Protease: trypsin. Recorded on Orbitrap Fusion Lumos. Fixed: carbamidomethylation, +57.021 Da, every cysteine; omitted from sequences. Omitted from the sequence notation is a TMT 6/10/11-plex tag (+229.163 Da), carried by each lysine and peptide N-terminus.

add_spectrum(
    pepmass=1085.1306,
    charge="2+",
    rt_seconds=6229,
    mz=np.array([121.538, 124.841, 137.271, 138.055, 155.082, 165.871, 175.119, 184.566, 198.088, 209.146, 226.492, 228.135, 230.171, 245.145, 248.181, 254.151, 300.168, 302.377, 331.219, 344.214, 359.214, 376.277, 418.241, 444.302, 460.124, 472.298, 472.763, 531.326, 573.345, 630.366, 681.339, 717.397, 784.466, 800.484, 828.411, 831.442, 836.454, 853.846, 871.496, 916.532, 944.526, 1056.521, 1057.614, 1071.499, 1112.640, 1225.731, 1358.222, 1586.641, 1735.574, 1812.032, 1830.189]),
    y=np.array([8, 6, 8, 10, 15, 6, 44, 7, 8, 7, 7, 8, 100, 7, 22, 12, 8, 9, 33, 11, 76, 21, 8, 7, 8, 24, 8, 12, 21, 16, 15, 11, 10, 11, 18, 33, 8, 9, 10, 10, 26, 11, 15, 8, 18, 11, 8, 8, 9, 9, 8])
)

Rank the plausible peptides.
ELTGSNLLLQSPGVLTAAR, 99%

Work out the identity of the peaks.
155.082 = internal PG, 175.119 = y1+, 228.135 = internal NL, 230.171 = intact tag, 254.151 = internal PGV, 300.168 = y3-NH3+, 331.219 = a1+, 359.214 = b1+, 418.241 = y4+, 444.302 = a2+, 472.298 = b2+, 531.326 = y5+, 573.345 = b3+, 630.366 = b4+, 717.397 = b5+, 784.466 = y8+, 831.442 = b6+, 871.496 = y9+, 916.532 = a7+, 944.526 = b7+, 1057.614 = b8+, 1112.640 = y11+, 1225.731 = y12+

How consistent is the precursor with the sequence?
The expected m/z is 1085.1257, making the error +4.6 ppm.